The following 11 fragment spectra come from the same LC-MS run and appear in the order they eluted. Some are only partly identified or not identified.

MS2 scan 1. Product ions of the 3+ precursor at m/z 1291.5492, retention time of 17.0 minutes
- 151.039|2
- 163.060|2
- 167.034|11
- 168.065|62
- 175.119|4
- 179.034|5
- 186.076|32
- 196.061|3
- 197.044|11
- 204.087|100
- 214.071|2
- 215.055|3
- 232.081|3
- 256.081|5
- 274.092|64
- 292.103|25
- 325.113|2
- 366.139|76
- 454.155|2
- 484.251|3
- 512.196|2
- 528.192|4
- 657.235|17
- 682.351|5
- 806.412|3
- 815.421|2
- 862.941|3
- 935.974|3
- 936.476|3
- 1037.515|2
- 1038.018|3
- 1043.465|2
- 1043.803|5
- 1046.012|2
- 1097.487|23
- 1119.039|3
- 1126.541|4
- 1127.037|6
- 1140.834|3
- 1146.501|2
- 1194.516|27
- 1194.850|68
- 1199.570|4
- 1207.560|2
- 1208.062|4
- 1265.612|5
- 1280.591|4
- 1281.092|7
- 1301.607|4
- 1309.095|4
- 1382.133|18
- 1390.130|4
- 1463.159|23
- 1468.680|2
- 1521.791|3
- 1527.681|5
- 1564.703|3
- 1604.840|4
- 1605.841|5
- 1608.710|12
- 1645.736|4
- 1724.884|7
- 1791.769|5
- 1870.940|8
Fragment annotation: y1 175.119, y4 484.251, y6 682.351, y12 1265.612, oxonium HexNAc-2H2O 168.065, oxonium HexNAc-H2O 186.076, oxonium HexNAc 204.087, oxonium NeuAc-H2O 274.092, oxonium NeuAc 292.103, oxonium HexHexNAc 366.139, oxonium HexHexNAcFuc 512.196, oxonium Hex2HexNAc 528.192, oxonium HexHexNAcNeuAc 657.235, Y1^2 862.941, Y1+Fuc^2 935.974, Y2+Fuc^2 1037.515, Y4^2 1126.541, Y5^2 1207.560, Y0 1521.791, Y1 1724.884, Y1+Fuc 1870.940, Y1+Fuc^2+i 936.476, Y2+Fuc^2+i 1038.018, Y4^2+i 1127.037, Y5^2+i 1208.062
Ranking:
1. KKPN(+2350.83)ATAEPTPPDR	90%
Chemical formula: C155H254N26O87 | Monoisotopic mass: 3871.6251 Da

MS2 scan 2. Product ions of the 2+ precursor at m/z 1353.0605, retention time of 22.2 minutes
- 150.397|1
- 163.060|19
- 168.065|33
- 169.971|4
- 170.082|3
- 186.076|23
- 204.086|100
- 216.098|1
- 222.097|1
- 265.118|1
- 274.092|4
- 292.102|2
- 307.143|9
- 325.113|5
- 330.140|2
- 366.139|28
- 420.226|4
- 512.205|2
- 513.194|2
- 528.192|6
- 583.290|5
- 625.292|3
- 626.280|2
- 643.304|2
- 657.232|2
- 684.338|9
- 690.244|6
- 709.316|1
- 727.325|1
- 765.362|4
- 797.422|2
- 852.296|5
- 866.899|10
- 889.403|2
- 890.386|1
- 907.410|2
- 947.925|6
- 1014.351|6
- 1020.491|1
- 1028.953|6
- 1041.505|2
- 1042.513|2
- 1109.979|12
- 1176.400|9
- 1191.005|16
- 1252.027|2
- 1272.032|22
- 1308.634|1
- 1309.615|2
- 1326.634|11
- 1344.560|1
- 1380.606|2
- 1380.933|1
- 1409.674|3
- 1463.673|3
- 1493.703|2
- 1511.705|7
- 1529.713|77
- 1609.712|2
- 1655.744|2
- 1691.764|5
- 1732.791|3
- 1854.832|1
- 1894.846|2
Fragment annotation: y2 307.143, y3 420.226, y4 583.290, y5 684.338, y6 797.422, b6 643.304, b8 907.410, b9 1020.491, b5-H2O 512.205, b5-NH3 513.194, b6-H2O 625.292, b6-NH3 626.280, b7-NH3 727.325, b8-H2O 889.403, b8-NH3 890.386, oxonium HexNAc-2H2O 168.065, oxonium HexNAc-H2O 186.076, oxonium HexNAc 204.086, oxonium HexHexNAc 366.139, oxonium Hex2HexNAc 528.192, Y1^2 765.362, Y2^2 866.899, Y3^2 947.925, Y4^2 1028.953, Y5^2 1109.979, Y0 1326.634, Y1 1529.713, Y2 1732.791, Y3 1894.846, internal-SQ 216.098, internal-TY 265.118, internal-SQN 330.140
Ranking:
1. EASQNITYIC(+57.02)K, glycosylated (about 1378 Da of glycan, composition uncertain)	90%

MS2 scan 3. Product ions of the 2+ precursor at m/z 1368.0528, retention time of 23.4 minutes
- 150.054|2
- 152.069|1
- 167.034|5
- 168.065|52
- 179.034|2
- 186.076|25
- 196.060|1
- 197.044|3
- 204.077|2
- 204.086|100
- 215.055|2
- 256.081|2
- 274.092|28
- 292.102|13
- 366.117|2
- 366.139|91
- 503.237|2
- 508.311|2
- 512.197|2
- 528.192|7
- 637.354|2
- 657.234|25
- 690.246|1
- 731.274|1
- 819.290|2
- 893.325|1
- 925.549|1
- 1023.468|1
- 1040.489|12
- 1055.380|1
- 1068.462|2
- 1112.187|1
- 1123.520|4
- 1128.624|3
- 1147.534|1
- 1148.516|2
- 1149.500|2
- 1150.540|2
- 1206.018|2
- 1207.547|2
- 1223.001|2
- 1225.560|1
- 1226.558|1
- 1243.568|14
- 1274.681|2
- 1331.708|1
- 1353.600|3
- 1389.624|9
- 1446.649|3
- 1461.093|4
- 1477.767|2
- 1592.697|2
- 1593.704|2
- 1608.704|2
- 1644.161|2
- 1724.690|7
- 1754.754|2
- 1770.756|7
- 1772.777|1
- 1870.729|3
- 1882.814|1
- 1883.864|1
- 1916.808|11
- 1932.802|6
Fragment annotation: y4 508.311, y5 637.354, oxonium HexNAc-2H2O 168.065, oxonium HexNAc-H2O 186.076, oxonium HexNAc 204.086, oxonium NeuAc-H2O 274.092, oxonium NeuAc 292.102, oxonium HexHexNAc 366.139, oxonium HexHexNAcFuc 512.197, oxonium Hex2HexNAc 528.192, oxonium HexHexNAcNeuAc 657.234, Y0 1040.489, Y1 1243.568, Y1+Fuc 1389.624, Y2 1446.649, Y2+Fuc 1592.697, Y3 1608.704, Y4 1770.756, Y5 1932.802, Y2+Fuc+i 1593.704
Ranking:
1. N(+1694.60)SSDETFLK	90%
Chemical formula: C109H175N15O65 | Monoisotopic mass: 2734.0849 Da

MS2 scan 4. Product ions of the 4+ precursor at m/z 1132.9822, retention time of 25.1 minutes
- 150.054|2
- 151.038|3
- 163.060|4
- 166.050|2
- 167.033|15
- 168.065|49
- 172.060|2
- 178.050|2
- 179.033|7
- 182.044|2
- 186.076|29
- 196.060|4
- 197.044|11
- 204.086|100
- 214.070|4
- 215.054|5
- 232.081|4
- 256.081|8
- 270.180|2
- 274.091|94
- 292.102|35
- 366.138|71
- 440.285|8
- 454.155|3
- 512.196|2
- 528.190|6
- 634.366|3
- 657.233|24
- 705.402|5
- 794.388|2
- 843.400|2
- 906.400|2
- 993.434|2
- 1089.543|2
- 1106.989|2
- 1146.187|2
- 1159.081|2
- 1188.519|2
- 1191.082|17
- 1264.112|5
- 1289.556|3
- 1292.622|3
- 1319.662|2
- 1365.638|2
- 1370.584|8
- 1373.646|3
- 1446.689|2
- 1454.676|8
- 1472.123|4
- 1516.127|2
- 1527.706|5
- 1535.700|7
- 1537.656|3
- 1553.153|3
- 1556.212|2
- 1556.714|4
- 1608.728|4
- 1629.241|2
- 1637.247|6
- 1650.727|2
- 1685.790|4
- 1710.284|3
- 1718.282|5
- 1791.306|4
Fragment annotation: y4 440.285, b3 270.180, b6 634.366, b7 705.402, b13 1319.662, y15-NH3 1527.706, oxonium HexNAc-2H2O 168.065, oxonium HexNAc-H2O 186.076, oxonium HexNAc 204.086, oxonium NeuAc-H2O 274.091, oxonium NeuAc 292.102, oxonium HexHexNAc 366.138, oxonium HexHexNAcFuc 512.196, oxonium Hex2HexNAc 528.190, oxonium HexHexNAcNeuAc 657.233, Y1^3 794.388, Y0^2 1089.543, Y1^2 1191.082, Y1+Fuc^2 1264.112, Y2^2 1292.622, Y3^2 1373.646, Y4^2 1454.676, Y5^2 1535.700
Ranking:
1. VAVVQHAPSESVDN(+2350.83)ASM(+15.99)PPVK	90%
Chemical formula: C183H298N32O97S | Monoisotopic mass: 4527.9090 Da

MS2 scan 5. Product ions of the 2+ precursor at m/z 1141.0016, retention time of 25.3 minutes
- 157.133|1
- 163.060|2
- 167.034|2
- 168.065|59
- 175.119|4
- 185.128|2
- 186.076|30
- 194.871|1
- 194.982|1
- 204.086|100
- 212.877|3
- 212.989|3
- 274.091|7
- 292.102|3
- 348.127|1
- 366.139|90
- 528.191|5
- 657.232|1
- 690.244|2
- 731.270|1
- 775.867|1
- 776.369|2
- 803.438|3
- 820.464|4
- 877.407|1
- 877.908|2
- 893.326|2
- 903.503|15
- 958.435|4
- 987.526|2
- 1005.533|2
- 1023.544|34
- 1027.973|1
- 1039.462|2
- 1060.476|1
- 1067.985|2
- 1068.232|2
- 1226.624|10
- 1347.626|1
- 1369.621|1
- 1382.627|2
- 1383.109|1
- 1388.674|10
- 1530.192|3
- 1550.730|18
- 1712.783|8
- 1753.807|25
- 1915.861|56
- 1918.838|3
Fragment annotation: y1 175.119, b2 185.128, a2 157.133, oxonium HexNAc-2H2O 168.065, oxonium HexNAc-H2O 186.076, oxonium HexNAc 204.086, oxonium HexHexNAc 366.139, oxonium Hex2HexNAc 528.191, Y4^2 775.867, Y0 820.464, Y1 1023.544, Y2 1226.624, Y3 1388.674, Y4 1550.730, Y5 1712.783, Y4^2+i 776.369
Ranking:
1. ALVNFTR carrying about 1461 Da of N-glycan of unsettled composition	90%

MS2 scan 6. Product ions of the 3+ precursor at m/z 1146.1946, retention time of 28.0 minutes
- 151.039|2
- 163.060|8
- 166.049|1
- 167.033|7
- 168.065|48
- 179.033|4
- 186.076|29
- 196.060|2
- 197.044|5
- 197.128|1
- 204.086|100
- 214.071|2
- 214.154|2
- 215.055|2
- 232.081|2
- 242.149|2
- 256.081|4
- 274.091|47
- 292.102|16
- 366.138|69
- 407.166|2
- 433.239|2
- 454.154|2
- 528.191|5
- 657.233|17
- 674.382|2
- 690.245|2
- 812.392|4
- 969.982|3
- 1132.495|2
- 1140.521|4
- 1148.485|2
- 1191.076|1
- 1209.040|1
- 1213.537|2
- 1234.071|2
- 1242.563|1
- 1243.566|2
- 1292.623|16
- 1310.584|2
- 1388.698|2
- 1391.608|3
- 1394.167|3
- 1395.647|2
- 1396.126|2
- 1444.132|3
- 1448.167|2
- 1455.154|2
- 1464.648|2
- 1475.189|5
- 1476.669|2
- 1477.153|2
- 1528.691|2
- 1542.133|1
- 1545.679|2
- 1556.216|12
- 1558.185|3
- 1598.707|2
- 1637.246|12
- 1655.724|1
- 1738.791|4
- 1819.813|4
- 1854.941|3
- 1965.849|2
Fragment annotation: none
Ranking: unidentified

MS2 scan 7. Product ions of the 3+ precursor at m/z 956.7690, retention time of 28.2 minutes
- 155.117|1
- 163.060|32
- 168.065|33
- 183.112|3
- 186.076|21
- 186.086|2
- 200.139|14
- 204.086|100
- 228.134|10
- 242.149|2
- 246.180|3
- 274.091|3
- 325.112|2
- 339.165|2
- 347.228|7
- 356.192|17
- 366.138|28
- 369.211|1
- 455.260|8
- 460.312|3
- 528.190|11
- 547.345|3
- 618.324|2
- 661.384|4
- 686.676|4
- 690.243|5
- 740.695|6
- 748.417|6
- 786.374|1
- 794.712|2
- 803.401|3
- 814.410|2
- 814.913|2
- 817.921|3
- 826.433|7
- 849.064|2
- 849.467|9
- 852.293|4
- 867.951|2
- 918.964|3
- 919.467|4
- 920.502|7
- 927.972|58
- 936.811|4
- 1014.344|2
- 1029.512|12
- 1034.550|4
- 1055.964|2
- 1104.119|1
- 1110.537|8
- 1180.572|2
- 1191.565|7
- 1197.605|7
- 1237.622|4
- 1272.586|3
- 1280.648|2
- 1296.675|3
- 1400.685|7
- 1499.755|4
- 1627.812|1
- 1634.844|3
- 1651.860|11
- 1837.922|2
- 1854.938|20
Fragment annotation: y2 246.180, y3 347.228, y4 460.312, y5 547.345, y6 661.384, y7 748.417, y8 849.467, y9 920.502, y10 1034.550, y11 1197.605, y12 1296.675, b2 228.134, b3 356.192, b4 455.260, b5 618.324, b7 803.401, y11-NH3 1180.572, b3-NH3 339.165, b7-NH3 786.374, a2 200.139, oxonium HexNAc-2H2O 168.065, oxonium HexNAc-H2O 186.076, oxonium HexNAc 204.086, oxonium HexHexNAc 366.138, oxonium Hex2HexNAc 528.190, Y2^3 686.676, Y3^3 740.695, Y4^3 794.712, Y0^2 826.433, Y1^2 927.972, Y2^2 1029.512, Y3^2 1110.537, Y4^2 1191.565, Y5^2 1272.586, Y0 1651.860, Y1 1854.938, internal-NA 186.086, internal-LQ 242.149
Ranking:
1. NLQVYN(+1216.42)ATSNSLTVK	90%
Chemical formula: C117H194N22O60 | Monoisotopic mass: 2867.2806 Da

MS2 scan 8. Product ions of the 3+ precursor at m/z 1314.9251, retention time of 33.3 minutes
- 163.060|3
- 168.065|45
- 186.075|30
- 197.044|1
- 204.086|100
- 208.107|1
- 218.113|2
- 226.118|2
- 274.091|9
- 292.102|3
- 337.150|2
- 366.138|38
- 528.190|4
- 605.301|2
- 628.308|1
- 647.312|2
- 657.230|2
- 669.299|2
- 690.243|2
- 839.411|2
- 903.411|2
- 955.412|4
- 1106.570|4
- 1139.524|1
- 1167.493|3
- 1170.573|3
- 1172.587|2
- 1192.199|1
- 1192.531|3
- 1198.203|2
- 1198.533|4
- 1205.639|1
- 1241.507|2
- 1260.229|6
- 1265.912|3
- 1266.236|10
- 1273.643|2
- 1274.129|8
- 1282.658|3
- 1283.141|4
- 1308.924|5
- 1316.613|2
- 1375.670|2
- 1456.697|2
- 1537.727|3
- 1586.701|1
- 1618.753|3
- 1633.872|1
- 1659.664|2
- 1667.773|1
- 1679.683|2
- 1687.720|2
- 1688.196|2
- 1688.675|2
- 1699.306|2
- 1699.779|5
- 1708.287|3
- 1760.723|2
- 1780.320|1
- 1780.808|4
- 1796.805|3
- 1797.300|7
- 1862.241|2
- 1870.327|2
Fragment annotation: none
Ranking: no peptide assigned

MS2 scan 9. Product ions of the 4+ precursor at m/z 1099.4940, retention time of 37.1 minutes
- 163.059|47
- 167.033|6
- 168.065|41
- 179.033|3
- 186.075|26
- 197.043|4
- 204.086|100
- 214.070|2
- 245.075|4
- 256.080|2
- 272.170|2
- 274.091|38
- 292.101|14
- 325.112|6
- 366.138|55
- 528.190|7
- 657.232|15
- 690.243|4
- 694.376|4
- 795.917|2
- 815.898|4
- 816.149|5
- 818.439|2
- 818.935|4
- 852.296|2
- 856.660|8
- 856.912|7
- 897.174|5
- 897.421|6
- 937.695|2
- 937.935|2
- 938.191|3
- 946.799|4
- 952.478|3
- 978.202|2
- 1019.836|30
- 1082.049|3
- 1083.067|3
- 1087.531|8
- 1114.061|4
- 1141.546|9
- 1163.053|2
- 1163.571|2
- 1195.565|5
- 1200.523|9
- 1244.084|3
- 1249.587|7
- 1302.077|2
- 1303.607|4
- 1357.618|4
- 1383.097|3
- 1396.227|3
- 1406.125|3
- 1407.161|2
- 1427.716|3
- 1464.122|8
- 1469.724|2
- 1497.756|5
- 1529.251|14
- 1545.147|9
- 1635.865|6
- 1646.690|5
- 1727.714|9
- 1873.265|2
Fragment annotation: none
Ranking: no reliable match

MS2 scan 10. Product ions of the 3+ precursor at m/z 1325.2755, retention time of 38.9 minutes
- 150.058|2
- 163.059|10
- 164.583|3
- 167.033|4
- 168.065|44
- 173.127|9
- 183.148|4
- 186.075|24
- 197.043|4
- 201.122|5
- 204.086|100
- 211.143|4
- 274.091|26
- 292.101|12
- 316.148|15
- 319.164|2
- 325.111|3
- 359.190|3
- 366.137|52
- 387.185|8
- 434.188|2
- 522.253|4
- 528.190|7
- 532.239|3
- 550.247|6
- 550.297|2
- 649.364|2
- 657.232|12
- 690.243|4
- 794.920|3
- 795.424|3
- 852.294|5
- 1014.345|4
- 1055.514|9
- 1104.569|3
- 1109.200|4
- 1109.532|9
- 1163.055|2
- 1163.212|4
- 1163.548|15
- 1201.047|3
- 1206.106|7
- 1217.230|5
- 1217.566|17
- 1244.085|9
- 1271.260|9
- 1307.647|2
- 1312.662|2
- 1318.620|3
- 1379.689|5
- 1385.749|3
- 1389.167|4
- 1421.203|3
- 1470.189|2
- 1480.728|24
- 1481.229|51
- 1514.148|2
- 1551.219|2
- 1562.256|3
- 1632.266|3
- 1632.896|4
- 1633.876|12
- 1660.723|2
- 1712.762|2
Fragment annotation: y4 550.297, y5 649.364, b2 201.122, b3 316.148, b4 387.185, b5 550.247, b5-H2O 532.239, a2 173.127, a4 359.190, a5 522.253, oxonium HexNAc-2H2O 168.065, oxonium HexNAc-H2O 186.075, oxonium HexNAc 204.086, oxonium HexHexNAc 366.137, oxonium Hex2HexNAc 528.190, Y3^3 1109.200, Y4^3 1163.212, Y5^3 1217.230, Y1^2 1480.728, internal-PI-CO 183.148, internal-PI 211.143, Y3^3+i 1109.532, Y4^3+i 1163.548, Y5^3+i 1217.566, Y1^2+i 1481.229
Ranking:
1. SLDAYPILNQAQALENHTEVQFQK with an N-glycan of about 1216 Da, composition not settled	90%

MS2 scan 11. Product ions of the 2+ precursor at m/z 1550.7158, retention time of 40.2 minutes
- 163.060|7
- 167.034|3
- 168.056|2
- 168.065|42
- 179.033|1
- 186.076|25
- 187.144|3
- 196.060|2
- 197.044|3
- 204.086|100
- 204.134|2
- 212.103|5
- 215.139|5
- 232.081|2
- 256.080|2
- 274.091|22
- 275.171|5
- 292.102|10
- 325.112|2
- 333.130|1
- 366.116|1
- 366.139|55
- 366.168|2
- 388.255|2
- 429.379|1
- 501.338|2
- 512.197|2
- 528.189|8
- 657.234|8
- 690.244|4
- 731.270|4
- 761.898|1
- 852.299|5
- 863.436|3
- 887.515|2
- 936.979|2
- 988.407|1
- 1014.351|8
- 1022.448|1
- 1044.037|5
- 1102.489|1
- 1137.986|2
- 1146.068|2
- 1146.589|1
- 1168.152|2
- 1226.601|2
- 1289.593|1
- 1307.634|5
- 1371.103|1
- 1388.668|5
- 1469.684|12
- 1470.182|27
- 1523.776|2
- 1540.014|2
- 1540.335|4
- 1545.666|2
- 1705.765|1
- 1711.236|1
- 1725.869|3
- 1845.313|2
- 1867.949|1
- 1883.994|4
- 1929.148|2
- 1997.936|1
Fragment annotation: y2 204.134, y3 275.171, y4 388.255, y5 501.338, y9 887.515, y14^2 761.898, b2 215.139, a2 187.144, oxonium HexNAc-2H2O 168.065, oxonium HexNAc-H2O 186.076, oxonium HexNAc 204.086, oxonium HexHexNAc 366.139, oxonium Hex2HexNAc 528.189, Y1^2 1044.037, Y3^2 1226.601, Y4^2 1307.634, Y0 1883.994, internal-PN 212.103
Ranking:
1. TLFPNYFNGSEIIIAGK carrying about 1216 Da of N-glycan of unsettled composition	90%

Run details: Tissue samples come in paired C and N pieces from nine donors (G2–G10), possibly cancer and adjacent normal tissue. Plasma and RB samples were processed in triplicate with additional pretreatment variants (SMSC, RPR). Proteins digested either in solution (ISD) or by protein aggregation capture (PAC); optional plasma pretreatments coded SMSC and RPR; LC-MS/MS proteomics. The peptides result from digestion with trypsin. Precursors were fragmented using HCD.